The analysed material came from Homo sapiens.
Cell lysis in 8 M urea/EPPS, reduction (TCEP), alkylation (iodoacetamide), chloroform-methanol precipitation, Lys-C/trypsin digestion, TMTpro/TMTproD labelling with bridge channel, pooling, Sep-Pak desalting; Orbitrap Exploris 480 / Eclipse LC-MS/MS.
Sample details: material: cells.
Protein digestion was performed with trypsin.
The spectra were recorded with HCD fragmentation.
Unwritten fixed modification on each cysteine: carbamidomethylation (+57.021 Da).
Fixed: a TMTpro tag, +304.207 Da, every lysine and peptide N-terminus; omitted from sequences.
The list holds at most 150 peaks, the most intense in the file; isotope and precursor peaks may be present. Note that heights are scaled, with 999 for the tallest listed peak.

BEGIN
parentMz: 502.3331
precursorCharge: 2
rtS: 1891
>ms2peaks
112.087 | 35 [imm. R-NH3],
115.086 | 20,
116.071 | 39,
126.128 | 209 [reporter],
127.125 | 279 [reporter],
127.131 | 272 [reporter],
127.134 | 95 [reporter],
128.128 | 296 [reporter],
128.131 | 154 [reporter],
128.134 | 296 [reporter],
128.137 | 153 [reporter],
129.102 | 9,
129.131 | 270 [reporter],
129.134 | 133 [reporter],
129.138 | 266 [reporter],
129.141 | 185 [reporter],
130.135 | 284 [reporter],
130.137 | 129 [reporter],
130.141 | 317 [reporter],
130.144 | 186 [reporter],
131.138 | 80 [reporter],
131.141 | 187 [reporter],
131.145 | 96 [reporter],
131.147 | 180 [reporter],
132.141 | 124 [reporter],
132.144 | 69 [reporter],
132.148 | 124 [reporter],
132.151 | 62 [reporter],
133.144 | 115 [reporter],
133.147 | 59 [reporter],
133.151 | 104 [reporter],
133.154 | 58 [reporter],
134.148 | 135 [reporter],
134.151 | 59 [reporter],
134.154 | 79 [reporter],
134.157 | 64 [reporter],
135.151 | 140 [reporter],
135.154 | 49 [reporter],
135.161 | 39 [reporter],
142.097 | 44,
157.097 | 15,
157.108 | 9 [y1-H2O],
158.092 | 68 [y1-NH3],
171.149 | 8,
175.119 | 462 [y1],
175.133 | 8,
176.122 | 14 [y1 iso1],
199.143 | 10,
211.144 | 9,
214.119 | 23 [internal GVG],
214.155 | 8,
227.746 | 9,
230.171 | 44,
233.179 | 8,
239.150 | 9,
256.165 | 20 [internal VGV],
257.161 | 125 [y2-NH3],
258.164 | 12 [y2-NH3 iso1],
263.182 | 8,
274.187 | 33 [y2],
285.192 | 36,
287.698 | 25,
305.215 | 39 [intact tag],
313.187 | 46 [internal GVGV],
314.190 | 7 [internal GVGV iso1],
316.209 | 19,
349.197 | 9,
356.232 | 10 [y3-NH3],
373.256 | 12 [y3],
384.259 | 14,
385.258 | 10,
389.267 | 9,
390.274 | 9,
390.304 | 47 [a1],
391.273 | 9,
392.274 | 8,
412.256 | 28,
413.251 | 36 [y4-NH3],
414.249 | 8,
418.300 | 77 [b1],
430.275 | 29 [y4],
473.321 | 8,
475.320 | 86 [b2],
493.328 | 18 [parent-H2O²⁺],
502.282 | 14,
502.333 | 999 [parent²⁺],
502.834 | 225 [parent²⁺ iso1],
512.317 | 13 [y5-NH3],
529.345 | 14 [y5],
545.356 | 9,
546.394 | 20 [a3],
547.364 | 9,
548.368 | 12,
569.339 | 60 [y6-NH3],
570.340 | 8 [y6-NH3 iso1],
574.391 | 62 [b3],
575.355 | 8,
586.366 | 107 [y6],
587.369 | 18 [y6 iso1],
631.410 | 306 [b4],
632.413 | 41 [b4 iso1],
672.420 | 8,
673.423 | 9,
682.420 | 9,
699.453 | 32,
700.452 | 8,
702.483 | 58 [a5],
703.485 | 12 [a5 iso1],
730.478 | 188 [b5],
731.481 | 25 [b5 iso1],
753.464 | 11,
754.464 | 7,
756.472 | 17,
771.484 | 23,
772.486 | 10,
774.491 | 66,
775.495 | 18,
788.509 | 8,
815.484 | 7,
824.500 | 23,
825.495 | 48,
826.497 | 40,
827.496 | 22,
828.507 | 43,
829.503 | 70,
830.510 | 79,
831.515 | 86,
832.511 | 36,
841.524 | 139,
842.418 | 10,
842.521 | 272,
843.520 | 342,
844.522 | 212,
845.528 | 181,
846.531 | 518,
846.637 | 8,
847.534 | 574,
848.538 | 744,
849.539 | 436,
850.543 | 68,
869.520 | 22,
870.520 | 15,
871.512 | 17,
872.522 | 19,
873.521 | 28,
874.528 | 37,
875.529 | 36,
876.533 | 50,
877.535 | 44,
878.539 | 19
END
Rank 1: IGVGVVR (near certain)
Mods: only the fixed ones; Error: +0.6 ppm; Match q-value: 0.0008; Organism: Homo sapiens; Measured neutral mass: 1002.652 Da